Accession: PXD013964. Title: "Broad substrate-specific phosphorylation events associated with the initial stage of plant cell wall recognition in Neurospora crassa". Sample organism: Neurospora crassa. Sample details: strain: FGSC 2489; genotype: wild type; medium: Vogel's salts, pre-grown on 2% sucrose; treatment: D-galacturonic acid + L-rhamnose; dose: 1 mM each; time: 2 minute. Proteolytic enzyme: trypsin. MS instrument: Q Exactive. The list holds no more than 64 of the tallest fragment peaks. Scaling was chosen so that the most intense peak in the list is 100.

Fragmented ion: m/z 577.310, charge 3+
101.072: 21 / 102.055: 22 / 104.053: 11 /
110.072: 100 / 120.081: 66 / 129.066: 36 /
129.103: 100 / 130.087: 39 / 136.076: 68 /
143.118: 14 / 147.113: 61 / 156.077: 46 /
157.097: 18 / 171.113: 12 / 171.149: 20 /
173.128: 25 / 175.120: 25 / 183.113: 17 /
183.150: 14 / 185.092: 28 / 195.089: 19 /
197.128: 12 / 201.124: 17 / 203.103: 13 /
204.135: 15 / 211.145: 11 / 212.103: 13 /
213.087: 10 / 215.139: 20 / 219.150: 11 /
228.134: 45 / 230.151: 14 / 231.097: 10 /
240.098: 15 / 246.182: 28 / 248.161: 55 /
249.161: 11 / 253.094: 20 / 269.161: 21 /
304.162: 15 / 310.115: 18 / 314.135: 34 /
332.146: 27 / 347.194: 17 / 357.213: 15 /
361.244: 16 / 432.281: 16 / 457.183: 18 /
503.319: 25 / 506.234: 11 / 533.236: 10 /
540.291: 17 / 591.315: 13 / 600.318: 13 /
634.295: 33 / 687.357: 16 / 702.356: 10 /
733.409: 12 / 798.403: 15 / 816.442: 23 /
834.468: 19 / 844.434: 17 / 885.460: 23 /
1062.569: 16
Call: AGVVFGHDLTTEAALTK
Chance of being right: 99%
Other contenders: none close
Molecular formula: C77H124N20O25 | Theoretical neutral mass: 1728.9046 Da | Intensity explained: 52% | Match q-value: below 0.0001 | Source protein: asparaginase (NCU03768, V5ILF4) | Protein positions: 340-356 | Observed mass: 1728.908 Da | Order not shown by the fragments: A1-G2, F5-G6, D8-T10, T11-E12
Fragment matches: 147.113 y1 | 248.161 y2 | 361.244 y3 | 432.281 y4 | 503.319 y5 | 733.409 y7 | 1062.569 y10 | 600.318 y11 2+ | 702.356 y13 2+ | 129.066 b2 | 228.134 b3 | 129.103 y1-H2O | 130.087 y1-NH3 | 230.151 y2-H2O | 816.442 y8-H2O | 591.315 y11-H2O 2+ | 101.072 a2 | 310.115 internal-GHD | 314.135 internal-TTE-H2O | 332.146 internal-TTE | 357.213 internal-AALT | 457.183 internal-FGHD | 102.055 immonium E | 110.072 immonium H | 120.081 immonium F